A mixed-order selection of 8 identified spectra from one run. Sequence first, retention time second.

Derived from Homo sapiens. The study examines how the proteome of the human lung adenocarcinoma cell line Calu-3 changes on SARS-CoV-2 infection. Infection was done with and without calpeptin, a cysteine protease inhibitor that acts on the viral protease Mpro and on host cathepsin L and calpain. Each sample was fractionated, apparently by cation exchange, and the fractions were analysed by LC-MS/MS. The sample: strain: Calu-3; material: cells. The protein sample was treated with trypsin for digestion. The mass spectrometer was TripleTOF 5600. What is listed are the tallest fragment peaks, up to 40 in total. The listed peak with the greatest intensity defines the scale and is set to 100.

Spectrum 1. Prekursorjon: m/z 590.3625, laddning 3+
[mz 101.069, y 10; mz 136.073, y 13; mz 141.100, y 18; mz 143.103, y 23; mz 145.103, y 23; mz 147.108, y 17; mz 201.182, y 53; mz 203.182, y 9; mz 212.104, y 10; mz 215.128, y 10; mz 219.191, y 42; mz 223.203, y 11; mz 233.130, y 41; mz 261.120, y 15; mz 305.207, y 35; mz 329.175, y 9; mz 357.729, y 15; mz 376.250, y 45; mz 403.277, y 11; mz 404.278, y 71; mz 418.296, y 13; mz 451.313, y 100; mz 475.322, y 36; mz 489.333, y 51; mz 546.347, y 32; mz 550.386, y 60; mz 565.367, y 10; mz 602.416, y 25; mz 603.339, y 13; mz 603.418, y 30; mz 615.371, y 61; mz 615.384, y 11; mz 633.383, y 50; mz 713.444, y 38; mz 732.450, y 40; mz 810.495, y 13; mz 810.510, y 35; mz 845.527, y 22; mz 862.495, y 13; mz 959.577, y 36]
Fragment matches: 451.313 [y(1)]; 550.386 [y(2)]; 713.444 [y(3)]; 810.510 [y(4)]; 404.278 [b(1)]; 475.322 [b(2)]; 546.347 [b(3)]; 633.383 [b(4)]; 732.450 [b(5)]; 845.527 [b(6)]; 959.577 [b(7)]; 615.371 [b(4)-H2O]; 261.120 [int. PY]; 136.073 [imm(Y)]
Shortlist:
* (itraq8)-VAASVLNPYVK(itraq8) - 99%
RT (min): 44.2

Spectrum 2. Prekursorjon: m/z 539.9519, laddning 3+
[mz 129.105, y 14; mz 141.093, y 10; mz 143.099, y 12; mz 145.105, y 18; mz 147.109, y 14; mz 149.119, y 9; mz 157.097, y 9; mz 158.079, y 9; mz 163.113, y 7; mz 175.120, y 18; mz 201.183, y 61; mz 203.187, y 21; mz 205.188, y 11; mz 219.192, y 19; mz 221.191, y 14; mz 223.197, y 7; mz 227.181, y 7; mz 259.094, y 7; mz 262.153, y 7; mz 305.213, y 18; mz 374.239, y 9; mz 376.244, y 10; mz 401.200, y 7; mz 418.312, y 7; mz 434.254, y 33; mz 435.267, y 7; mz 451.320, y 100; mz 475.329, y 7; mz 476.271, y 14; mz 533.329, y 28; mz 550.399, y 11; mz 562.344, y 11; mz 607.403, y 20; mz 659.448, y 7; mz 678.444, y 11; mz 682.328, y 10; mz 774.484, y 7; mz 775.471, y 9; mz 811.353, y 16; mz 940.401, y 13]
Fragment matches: 451.320 [y(1)]; 607.403 [y(3)]; 678.444 [y(4)]; 434.254 [b(1)]; 533.329 [b(2)]; 682.328 [b(3)]; 811.353 [b(4)]; 940.401 [b(5)]; 305.213 [tag ion]
Shortlist:
* (itraq8)-EVC(mmts)EEAGVK(itraq8) - 99%
RT (min): 37.2

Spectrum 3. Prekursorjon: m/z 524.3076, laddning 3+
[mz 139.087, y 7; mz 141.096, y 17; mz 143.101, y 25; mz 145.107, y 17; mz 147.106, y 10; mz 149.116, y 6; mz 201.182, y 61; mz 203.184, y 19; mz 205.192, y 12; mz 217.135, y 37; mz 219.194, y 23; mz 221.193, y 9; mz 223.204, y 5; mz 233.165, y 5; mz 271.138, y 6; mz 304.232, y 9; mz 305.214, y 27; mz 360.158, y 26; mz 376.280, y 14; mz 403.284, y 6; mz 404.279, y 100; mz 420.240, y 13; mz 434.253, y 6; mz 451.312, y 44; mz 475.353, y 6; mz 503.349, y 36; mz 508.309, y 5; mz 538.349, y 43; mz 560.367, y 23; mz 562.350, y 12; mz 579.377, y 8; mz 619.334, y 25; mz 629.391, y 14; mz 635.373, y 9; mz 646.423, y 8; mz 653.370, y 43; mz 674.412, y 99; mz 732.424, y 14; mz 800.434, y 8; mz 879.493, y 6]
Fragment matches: 451.312 [y(1)]; 538.349 [y(2)]; 653.370 [y(3)]; 800.434 [y(4)]; 404.279 [b(1)]; 503.349 [b(2)]; 560.367 [b(3)]; 674.412 [b(4)]; 635.373 [y(3)-H2O]; 879.493 [y(5)-H2O]; 376.280 [a(1)]; 475.353 [a(2)]; 271.138 [int. VGN]
Shortlist:
* (itraq8)-VVGNPFDSK(itraq8) - 99%
RT (min): 39.1

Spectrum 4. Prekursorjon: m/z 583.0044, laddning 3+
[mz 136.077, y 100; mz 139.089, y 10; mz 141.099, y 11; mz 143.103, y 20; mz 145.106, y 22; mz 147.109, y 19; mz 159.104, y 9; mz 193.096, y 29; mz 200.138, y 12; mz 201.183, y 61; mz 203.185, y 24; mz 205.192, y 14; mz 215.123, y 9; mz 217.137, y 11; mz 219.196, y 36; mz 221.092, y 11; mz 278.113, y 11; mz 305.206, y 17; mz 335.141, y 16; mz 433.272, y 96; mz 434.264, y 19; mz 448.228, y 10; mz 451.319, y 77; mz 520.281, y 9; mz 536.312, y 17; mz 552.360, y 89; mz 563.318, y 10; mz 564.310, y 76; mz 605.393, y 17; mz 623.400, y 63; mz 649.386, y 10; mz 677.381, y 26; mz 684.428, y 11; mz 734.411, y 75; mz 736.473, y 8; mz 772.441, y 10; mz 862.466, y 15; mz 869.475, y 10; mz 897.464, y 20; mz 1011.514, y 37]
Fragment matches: 451.319 [y(1)]; 552.360 [y(2)]; 623.400 [y(3)]; 736.473 [y(4)]; 433.272 [b(1)]; 564.310 [b(2)]; 677.381 [b(3)]; 734.411 [b(4)]; 897.464 [b(5)]; 1011.514 [b(6)]; 605.393 [y(3)-H2O]; 536.312 [a(2)]; 649.386 [a(3)]; 869.475 [a(5)]; 193.096 [int. GY-CO]; 221.092 [int. GY]; 278.113 [int. YN]; 136.077 [imm(Y)]
Shortlist:
* (itraq8)-QMIGYNLATK(itraq8) - 99%
RT (min): 39.7

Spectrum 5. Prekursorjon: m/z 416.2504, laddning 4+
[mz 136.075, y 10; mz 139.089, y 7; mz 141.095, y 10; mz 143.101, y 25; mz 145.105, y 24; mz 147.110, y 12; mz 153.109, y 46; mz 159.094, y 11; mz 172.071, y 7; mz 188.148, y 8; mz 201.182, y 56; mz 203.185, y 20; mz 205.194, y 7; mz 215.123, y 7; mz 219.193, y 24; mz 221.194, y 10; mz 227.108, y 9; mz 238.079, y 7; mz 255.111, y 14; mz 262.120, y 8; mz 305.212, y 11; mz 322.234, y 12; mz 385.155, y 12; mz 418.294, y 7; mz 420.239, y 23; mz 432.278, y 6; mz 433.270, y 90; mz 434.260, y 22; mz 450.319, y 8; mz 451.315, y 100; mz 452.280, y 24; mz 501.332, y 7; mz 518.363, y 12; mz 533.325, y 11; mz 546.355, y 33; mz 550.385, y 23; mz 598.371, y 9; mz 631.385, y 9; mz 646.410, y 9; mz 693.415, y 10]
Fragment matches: 451.315 [y(1)]; 550.385 [y(2)]; 433.270 [b(1)]; 546.355 [b(2)]; 693.415 [b(3)]; 518.363 [a(2)]; 305.212 [tag ion]
Shortlist:
* (itraq8)-QIFNGTFVK(itraq8) - 99%
RT (min): 42.9

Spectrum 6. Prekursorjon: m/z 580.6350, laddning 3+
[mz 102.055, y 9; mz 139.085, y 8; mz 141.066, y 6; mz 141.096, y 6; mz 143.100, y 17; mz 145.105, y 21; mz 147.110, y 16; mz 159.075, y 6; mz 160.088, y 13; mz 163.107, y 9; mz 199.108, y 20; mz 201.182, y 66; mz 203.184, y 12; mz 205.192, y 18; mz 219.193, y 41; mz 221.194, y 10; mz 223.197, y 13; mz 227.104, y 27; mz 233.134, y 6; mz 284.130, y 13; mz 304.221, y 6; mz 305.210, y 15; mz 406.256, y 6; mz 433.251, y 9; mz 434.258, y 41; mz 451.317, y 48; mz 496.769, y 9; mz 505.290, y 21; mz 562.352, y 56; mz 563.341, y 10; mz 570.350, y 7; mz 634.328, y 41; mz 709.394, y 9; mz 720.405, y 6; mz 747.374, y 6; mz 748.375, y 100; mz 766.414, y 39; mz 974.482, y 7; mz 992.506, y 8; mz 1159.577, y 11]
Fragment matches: 451.317 [y(1)]; 709.394 [y(3)]; 766.414 [y(4)]; 992.506 [y(6)]; 496.769 [y(6)^2]; 434.258 [b(1)]; 505.290 [b(2)]; 634.328 [b(3)]; 748.375 [b(4)]; 974.482 [b(6)]; 562.352 [y(2)-H2O]; 563.341 [y(2)-NH3]; 406.256 [a(1)]; 199.108 [int. PE-CO]; 227.104 [int. PE]; 102.055 [imm(E)]; 305.210 [tag ion]
Shortlist:
* (itraq8)-EAENPEGEEK(itraq8) - 99%
RT (min): 24.9

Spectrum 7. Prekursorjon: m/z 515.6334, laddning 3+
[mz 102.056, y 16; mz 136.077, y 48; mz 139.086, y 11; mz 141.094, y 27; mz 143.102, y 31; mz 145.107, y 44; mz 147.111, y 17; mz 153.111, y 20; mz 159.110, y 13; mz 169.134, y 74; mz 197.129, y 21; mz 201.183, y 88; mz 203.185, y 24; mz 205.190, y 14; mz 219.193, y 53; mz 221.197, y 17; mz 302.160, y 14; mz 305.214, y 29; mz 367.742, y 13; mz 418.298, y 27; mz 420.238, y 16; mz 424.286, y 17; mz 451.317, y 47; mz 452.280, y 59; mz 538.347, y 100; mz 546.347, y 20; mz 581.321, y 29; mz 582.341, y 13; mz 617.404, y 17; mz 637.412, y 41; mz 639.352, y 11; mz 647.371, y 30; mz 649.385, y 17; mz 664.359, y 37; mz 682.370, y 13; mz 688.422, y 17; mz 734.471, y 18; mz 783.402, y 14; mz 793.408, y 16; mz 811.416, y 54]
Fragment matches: 451.317 [y(1)]; 538.347 [y(2)]; 637.412 [y(3)]; 734.471 [y(4)]; 367.742 [y(4)^2]; 452.280 [b(1)]; 581.321 [b(2)]; 682.370 [b(3)]; 811.416 [b(4)]; 664.359 [b(3)-H2O]; 793.408 [b(4)-H2O]; 424.286 [a(1)]; 102.056 [imm(E)]; 305.214 [tag ion]
Shortlist:
* (itraq8)-FETEPVSK(itraq8) - 99%
RT (min): 33.7

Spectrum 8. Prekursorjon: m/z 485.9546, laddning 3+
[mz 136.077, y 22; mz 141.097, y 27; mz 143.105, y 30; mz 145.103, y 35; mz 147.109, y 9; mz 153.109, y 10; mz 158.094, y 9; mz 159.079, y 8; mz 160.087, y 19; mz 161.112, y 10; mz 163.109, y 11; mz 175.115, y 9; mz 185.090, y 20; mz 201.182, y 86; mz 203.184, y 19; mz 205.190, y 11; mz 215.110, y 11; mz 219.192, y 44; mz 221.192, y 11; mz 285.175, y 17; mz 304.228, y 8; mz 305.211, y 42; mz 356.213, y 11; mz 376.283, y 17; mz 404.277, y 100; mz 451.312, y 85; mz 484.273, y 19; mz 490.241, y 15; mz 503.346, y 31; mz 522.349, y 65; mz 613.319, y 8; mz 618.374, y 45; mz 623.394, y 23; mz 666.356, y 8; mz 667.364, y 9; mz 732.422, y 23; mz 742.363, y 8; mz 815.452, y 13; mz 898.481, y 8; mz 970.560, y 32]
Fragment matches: 451.312 [y(1)]; 522.349 [y(2)]; 623.394 [y(3)]; 404.277 [b(1)]; 503.346 [b(2)]; 618.374 [b(3)]; 732.422 [b(4)]; 815.452 [b(5)-H2O]; 376.283 [a(1)]; 305.211 [tag ion]
Shortlist:
* (itraq8)-VVDNTTAK(itraq8) - 90%
RT (min): 27.3